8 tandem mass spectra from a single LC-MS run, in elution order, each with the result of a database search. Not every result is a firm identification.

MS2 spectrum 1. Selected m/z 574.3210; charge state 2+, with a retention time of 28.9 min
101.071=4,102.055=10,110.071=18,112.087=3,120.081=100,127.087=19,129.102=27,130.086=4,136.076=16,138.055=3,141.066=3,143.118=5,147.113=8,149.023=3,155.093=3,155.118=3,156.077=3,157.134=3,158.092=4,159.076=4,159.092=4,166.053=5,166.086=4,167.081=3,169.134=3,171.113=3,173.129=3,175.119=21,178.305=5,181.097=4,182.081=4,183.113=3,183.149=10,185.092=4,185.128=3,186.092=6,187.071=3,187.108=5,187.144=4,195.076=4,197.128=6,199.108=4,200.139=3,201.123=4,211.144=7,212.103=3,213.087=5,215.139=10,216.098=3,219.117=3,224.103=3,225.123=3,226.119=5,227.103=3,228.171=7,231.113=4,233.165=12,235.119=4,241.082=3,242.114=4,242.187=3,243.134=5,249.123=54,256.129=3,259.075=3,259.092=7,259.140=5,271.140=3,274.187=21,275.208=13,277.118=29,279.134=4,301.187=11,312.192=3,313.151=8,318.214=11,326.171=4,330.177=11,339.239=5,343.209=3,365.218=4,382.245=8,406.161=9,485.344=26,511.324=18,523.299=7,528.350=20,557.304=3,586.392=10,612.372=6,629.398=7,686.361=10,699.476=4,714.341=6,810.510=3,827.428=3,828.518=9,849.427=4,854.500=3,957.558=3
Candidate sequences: {"FEELTPIK[+43.0058]K": "70%", "[+43.0058]-FEELTPIKK": "20%"}
Too few site-determining ions to place the modification firmly.
Peaks accounted for, taking the likeliest candidate:
147.113 → y1
318.214 → y2
528.350 → y4
629.398 → y5
277.118 → b2
406.161 → b3
129.102 → y1-H2O
130.086 → y1-NH3
301.187 → y2-NH3
511.324 → y4-NH3
612.372 → y5-NH3
854.500 → y7-NH3
249.123 → a2
312.192 → LTP internal
382.245 → PIK[+43.0058] internal
102.055 → immonium E
120.081 → immonium F

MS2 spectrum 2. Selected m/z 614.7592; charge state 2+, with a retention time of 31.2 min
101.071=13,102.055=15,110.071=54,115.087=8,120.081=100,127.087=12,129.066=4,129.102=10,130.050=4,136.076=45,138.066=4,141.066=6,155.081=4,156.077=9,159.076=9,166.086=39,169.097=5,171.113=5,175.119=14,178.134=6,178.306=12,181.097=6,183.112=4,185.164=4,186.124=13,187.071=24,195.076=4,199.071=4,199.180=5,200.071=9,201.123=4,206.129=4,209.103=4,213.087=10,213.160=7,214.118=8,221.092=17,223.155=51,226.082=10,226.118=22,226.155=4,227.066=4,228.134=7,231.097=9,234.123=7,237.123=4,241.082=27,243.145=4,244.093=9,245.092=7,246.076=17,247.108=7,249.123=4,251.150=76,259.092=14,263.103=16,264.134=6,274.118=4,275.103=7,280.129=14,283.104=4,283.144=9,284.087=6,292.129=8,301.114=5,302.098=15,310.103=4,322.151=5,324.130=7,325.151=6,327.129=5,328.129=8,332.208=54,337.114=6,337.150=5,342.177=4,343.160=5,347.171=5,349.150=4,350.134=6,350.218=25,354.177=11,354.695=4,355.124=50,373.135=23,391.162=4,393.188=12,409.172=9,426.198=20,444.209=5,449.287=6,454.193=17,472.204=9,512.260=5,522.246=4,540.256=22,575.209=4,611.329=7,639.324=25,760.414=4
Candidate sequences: {"EENVQYGENF": "99%"}
Peaks accounted for:
166.086 → y1
280.129 → y2
409.172 → y3
259.092 → b2
373.135 → b3
472.204 → b4
263.103 → y2-NH3
391.162 → y3-H2O
241.082 → b2-H2O
355.124 → b3-H2O
454.193 → b4-H2O
102.055 → a1
231.097 → a2
444.209 → a4
283.104 → GEN-H2O internal
301.114 → GEN internal
325.151 → ENV-H2O internal
342.177 → NVQ internal
343.160 → ENV internal
349.150 → QYG internal
350.134 → YGE internal
101.071 → immonium Q
120.081 → immonium F
136.076 → immonium Y

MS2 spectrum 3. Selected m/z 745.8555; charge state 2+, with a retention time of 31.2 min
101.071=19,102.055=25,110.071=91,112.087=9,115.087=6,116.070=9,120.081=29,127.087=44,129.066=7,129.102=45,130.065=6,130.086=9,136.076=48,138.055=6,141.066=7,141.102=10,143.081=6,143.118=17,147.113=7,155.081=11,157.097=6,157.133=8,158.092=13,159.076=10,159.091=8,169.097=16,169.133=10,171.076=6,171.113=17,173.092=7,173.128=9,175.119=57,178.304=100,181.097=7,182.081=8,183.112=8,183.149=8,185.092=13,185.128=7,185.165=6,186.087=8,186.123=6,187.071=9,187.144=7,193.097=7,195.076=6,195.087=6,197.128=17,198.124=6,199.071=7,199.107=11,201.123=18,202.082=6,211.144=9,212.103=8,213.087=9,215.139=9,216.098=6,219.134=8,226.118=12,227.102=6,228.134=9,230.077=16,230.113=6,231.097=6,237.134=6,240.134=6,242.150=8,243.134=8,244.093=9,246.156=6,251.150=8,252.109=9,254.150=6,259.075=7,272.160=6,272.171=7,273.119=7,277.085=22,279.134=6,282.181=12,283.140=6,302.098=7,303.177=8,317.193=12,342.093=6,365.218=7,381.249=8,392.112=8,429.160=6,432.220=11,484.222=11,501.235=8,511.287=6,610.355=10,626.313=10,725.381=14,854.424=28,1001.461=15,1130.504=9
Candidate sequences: {"VPLATQDEM[+15.9949]EAAVT": "90%"}
Peaks accounted for:
219.134 → y2
197.128 → b2
381.249 → b4
610.355 → b6
725.381 → b7
854.424 → b8
1001.461 → b9
1130.504 → b10
102.055 → y1-H2O
201.123 → y2-H2O
272.160 → y3-H2O
169.133 → a2
101.071 → immonium Q

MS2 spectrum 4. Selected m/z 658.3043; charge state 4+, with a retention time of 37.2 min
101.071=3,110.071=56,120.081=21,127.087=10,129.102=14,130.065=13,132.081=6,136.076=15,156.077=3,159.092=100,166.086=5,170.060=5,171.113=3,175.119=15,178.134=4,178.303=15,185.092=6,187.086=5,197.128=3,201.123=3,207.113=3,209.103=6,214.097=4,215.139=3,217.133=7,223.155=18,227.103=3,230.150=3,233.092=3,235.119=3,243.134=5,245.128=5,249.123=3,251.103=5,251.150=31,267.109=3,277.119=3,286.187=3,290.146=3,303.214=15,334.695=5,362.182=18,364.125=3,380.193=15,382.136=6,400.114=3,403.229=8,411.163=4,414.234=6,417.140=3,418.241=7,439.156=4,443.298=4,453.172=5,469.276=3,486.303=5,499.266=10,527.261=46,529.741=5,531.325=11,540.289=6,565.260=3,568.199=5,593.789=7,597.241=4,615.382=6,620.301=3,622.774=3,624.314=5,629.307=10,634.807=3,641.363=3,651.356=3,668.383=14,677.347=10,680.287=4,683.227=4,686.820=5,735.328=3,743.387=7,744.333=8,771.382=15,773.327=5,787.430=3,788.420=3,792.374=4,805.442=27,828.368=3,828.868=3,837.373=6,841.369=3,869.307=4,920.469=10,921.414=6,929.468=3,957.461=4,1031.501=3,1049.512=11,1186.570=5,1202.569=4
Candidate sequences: {"HLEFPFWWDDAHEDHHIDRK": "99%"}
Peaks accounted for:
303.214 → y2
418.241 → y3
531.325 → y4
668.383 → y5
334.695 → y5++
805.442 → y6
403.229 → y6++
920.469 → y7
1049.512 → y8
1186.570 → y9
593.789 → y9++
629.307 → y10++
686.820 → y11++
744.333 → y12++
837.373 → y13++
251.150 → b2
380.193 → b3
527.261 → b4
624.314 → b5
771.382 → b6
957.461 → b7
129.102 → y1-H2O
286.187 → y2-NH3
651.356 → y5-NH3
787.430 → y6-H2O
788.420 → y6-NH3
1031.501 → y8-H2O
620.301 → y10-H2O++
735.328 → y12-H2O++
828.368 → y13-H2O++
828.868 → y13-NH3++
921.414 → y14-H2O++
362.182 → b3-H2O
223.155 → a2
499.266 → a4
743.387 → a6
929.468 → a7
209.103 → AH internal
215.139 → LE-CO internal
217.133 → FP-CO internal
243.134 → LE internal
245.128 → FP internal
249.123 → EF-CO internal
267.109 → HE internal
277.119 → EF internal
364.125 → HED-H2O internal
382.136 → HED internal
417.140 → WDD internal
439.156 → DDAH internal
453.172 → DAHE internal
110.071 → immonium H
120.081 → immonium F
159.092 → immonium W

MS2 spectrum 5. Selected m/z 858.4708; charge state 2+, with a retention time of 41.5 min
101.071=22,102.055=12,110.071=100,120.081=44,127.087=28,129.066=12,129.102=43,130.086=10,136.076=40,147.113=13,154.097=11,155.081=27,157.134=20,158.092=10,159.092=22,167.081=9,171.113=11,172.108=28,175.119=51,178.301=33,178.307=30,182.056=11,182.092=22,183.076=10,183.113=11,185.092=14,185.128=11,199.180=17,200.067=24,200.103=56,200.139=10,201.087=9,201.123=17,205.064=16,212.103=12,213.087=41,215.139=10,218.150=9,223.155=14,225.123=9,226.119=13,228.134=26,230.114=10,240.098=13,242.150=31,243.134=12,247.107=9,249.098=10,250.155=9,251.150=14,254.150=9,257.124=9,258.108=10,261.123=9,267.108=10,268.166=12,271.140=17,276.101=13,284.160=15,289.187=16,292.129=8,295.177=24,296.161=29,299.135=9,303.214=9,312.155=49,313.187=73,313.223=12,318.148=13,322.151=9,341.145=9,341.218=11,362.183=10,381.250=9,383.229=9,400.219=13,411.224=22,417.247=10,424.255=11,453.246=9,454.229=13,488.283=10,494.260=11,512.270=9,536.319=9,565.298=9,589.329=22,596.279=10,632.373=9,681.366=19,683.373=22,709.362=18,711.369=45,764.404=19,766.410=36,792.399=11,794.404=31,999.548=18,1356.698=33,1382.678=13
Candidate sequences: {"QALIQYPDVVTAQAAK": "99%"}
Peaks accounted for:
147.113 → y1
218.150 → y2
289.187 → y3
417.247 → y4
488.283 → y5
589.329 → y6
999.548 → y10
200.103 → b2
313.187 → b3
129.102 → y1-H2O
130.086 → y1-NH3
200.139 → y2-H2O
201.123 → y2-NH3
400.219 → y4-NH3
182.092 → b2-H2O
183.076 → b2-NH3
295.177 → b3-H2O
296.161 → b3-NH3
536.319 → b5-H2O
101.071 → a1
172.108 → a2
271.140 → AQA internal
312.155 → PDV internal
411.224 → PDVV internal
512.270 → PDVVT internal
136.076 → immonium Y

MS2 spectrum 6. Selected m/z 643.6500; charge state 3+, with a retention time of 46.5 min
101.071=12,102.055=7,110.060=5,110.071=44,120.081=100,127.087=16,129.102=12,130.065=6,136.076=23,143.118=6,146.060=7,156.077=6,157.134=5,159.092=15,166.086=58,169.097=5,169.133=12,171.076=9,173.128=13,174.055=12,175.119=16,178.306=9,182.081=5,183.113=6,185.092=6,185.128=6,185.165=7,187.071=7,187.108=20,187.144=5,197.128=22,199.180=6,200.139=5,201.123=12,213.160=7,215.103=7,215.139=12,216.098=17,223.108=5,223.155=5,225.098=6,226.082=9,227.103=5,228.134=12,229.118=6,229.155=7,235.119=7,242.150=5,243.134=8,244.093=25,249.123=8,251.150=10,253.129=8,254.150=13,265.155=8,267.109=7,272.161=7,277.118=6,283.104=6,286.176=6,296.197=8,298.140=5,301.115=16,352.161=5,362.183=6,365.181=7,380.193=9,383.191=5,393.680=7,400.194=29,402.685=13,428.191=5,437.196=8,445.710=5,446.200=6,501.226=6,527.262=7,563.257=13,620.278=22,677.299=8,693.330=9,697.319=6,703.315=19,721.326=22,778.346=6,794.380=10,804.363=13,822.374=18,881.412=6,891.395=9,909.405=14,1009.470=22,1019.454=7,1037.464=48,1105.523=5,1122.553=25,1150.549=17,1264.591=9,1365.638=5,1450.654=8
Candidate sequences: {"RQDYGTTSQINEGLTVF": "99%"}
Peaks accounted for:
166.086 → y1
265.155 → y2
400.194 → b3
563.257 → b4
620.278 → b5
721.326 → b6
822.374 → b7
909.405 → b8
1037.464 → b9
1150.549 → b10
1264.591 → b11
697.319 → b12++
1450.654 → b13
703.315 → b6-H2O
352.161 → b6-H2O++
804.363 → b7-H2O
402.685 → b7-H2O++
891.395 → b8-H2O
446.200 → b8-H2O++
1019.454 → b9-H2O
693.330 → a6
794.380 → a7
881.412 → a8
1009.470 → a9
1122.553 → a10
254.150 → GLT-H2O internal
272.161 → GLT internal
283.104 → NEG-H2O internal
301.115 → NEG internal
101.071 → immonium Q
102.055 → immonium E
120.081 → immonium F
136.076 → immonium Y

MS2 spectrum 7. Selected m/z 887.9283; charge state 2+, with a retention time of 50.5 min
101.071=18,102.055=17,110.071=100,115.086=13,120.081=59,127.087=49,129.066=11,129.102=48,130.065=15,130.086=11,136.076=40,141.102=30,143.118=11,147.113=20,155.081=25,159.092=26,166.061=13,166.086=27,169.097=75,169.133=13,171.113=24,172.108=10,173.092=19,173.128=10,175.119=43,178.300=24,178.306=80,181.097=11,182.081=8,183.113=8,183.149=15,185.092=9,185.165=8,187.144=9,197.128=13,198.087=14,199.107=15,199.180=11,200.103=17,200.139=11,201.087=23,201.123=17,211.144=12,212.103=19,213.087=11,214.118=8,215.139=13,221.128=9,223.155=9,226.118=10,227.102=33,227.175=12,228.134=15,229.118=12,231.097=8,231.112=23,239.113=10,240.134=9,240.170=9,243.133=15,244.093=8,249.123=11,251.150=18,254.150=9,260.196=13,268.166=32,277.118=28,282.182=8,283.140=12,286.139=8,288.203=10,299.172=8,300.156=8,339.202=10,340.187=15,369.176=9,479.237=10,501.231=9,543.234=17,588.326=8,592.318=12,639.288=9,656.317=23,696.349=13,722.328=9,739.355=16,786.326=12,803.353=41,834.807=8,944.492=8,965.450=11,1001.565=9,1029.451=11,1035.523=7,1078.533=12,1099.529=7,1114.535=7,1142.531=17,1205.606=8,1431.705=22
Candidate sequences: {"NTQPENFENIWNLR": "60%"}
Peaks accounted for:
175.119 → y1
288.203 → y2
588.326 → y4
944.492 → y7
1205.606 → y9
1431.705 → y11
198.087 → b2-H2O
101.071 → immonium Q
102.055 → immonium E
120.081 → immonium F
159.092 → immonium W

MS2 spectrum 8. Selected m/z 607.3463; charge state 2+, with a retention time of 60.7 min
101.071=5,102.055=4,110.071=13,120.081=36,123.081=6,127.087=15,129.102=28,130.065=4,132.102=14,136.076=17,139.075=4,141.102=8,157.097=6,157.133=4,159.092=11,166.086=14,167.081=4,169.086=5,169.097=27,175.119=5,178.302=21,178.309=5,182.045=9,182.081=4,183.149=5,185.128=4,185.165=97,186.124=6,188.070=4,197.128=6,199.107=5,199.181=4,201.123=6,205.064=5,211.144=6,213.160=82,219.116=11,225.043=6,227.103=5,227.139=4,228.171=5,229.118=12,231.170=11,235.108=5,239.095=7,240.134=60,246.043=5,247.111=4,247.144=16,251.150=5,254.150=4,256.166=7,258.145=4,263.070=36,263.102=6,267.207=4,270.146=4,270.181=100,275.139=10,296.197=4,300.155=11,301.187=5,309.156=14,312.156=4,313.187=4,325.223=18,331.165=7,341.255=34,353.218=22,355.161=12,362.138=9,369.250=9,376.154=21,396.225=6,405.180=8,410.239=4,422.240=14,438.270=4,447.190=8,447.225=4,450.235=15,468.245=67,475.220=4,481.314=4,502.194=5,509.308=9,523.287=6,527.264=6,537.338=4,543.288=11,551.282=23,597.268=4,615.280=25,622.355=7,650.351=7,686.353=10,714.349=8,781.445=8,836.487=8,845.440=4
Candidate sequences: {"LVGVPAALDM[+15.9949]VL": "99%"}
Peaks accounted for:
132.102 → y1
231.170 → y2
845.440 → y8
213.160 → b2
270.181 → b3
369.250 → b4
537.338 → b6
836.487 → b9
475.220 → y4-H2O
781.445 → y8-CH4SO
185.165 → a2
341.255 → a4
240.134 → PAA internal
254.150 → GVP internal
256.166 → VGV internal
300.155 → ALD internal
353.218 → VGVP internal
362.138 → DM[+15.9949]V internal
376.154 → LDM[+15.9949] internal
447.190 → ALDM[+15.9949] internal
468.245 → PAALD internal
615.280 → PAALDM[+15.9949] internal

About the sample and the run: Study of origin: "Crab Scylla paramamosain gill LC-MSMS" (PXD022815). Sample species: Scylla paramamosain. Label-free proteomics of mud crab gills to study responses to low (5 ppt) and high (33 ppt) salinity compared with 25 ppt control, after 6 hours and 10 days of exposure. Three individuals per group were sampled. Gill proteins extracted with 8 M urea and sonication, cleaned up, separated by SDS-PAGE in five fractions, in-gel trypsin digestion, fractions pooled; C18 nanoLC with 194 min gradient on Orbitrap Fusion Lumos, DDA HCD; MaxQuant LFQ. The proteins underwent trypsin digestion. Recorded with HCD fragmentation (instrument: Orbitrap Fusion Lumos).